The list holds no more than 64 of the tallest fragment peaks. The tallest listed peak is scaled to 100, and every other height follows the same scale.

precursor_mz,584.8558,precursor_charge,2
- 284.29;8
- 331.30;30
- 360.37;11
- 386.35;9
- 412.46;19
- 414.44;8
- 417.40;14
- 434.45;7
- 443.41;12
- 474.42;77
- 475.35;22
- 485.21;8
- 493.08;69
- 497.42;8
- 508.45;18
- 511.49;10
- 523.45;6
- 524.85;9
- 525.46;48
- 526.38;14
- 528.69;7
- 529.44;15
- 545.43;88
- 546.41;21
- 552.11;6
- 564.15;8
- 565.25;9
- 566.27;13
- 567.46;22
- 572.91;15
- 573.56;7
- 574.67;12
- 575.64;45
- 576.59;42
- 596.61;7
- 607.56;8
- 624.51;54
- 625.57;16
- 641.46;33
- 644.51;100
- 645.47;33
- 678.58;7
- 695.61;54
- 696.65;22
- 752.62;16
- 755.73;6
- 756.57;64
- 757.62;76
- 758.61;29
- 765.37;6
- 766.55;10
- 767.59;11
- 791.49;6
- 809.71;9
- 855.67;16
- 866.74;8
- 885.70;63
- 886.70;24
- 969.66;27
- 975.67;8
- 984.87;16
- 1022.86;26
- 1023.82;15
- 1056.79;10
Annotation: b3+ (284.29), y4+ (360.37), b4+ (412.46), y5+ (417.40), y10++ (443.41), y6+ (474.42), y6+ iso1 (475.35), y11++ (493.08), a5+ (497.42), b5-NH3+ (508.45), b5+ (525.46), b5+ iso1 (526.38), y12++ (528.69), y7+ (545.43), y7+ iso1 (546.41), a6+ (596.61), b6-NH3+ (607.56), b6+ (624.51), b6+ iso1 (625.57), y8+ (644.51), y8+ iso1 (645.47), b7-NH3+ (678.58), b7+ (695.61), b7+ iso1 (696.65), b8+ (752.62), y9+ (757.62), y9+ iso1 (758.61), b9-H2O+ (791.49), b9+ (809.71), b10+ (866.74), y10+ (885.70), y10+ iso1 (886.70), y11+ (984.87), b12+ (1022.86), b12+ iso1 (1023.82)
Suggested sequence: LAVQLVAGGGGVK
How sure: confident, 99%
PTMs: none | Formula: C52H93N15O15 | Monoisotopic mass: 1167.6976 Da | Matched intensity: 68% | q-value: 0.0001 | Order taken from the database: G11-V12

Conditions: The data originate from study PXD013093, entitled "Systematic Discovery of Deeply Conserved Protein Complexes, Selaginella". Organism of origin: Selaginella moellendorffii. Sample details: run type: fraction series; material: green tissue; extract: native protein extract, size exclusion chromatography; fraction: SEC fraction 20. The digesting enzyme was trypsin. The spectra were recorded on Orbitrap Fusion Lumos. Expect fragment mass errors of up to 0.5 m/z.